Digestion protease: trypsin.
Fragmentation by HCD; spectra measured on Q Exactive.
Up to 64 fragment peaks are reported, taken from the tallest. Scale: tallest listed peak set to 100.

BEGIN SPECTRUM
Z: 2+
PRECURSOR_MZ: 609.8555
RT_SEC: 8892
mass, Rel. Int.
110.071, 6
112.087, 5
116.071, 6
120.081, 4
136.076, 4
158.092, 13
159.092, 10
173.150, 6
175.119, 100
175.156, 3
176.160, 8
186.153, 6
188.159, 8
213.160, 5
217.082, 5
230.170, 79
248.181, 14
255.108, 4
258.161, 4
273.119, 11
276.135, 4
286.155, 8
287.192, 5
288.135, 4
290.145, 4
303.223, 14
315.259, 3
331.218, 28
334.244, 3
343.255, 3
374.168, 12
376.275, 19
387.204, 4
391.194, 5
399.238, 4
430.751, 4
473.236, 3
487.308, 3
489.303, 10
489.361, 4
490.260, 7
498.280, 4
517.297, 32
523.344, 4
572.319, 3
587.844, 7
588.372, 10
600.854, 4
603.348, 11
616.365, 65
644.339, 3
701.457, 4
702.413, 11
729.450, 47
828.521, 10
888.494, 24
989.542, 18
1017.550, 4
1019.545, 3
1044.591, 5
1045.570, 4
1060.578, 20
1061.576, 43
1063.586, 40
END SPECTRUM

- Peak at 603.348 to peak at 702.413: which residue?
  Here the gap is 99.065, a match for valine (V) with its residue mass of 99.068.

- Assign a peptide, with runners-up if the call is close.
  [TMT6plex]-TWVLVTDR
Confidence: 99%

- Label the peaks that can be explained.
  112.087 [R-NH3 immonium]; 158.092 [y1-NH3]; 159.092 [W immonium]; 175.119 [y1]; 213.160 [internal VL]; 217.082 [internal TD]; 230.170 [cleaved tag]; 258.161 [internal WV-CO]; 273.119 [y2-NH3]; 286.155 [internal WV]; 290.145 [y2]; 303.223 [a1]; 331.218 [b1]; 374.168 [y3-NH3]; 391.194 [y3]; 399.238 [internal WVL]; 473.236 [y4-NH3]; 489.303 [a2]; 490.260 [y4]; 517.297 [b2]; 588.372 [a3]; 600.854 [prec-H2O²⁺]; 603.348 [y5]; 616.365 [b3]; 701.457 [a4]; 702.413 [y6]; 729.450 [b4]; 828.521 [b5]; 888.494 [y7]; 1044.591 [b7]